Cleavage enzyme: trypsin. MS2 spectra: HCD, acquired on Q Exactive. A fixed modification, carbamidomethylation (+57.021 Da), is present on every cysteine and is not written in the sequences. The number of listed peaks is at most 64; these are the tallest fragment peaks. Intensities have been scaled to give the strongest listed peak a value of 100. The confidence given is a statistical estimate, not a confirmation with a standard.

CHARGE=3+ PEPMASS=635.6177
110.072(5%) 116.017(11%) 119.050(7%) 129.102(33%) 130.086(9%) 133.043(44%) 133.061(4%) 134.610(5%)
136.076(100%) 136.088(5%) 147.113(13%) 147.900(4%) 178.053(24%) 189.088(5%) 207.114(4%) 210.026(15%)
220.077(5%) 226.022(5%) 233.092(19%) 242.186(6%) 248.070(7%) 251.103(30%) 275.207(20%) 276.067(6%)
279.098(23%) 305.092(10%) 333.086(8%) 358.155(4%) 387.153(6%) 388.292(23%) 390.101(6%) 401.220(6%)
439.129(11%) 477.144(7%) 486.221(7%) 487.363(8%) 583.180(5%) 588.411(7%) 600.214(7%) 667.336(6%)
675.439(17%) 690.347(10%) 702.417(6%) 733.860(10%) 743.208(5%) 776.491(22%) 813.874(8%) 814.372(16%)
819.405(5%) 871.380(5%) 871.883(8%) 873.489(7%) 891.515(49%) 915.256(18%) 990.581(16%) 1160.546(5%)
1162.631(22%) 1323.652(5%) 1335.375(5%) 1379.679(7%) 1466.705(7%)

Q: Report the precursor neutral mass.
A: 1903.831 Da, where the mass equals 3 times (m/z − 1.00728).

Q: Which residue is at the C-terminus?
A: K (lysine).

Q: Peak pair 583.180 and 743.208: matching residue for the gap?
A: Observed difference: 160.028. Matching residue: cysteine (C) with carbamidomethylation. Residue mass: 160.031.

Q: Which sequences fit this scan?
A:
- YDCSGCGDVDTSTVIKK [very high]

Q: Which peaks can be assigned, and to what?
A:
mz,ion
129.102,y1-H2O
130.086,y1-NH3
133.043,immonium C(cam)
136.076,immonium Y
147.113,y1
189.088,int TS
242.186,int IK
248.070,int CS
251.103,a2
275.207,y2
276.067,int DC
279.098,b2
305.092,int CSG
333.086,int CGD
387.153,int GDVD
388.292,y3
439.129,b3
487.363,y4
583.180,b5
588.411,y5
675.439,y6
690.347,y13(2+)
733.860,y14(2+)
743.208,b6
776.491,y7
813.874,y15(2+)
871.380,y16(2+)
871.883,y16(2+) 13C
891.515,y8
915.256,b8
990.581,y9
1162.631,y11
1379.679,y13
1466.705,y14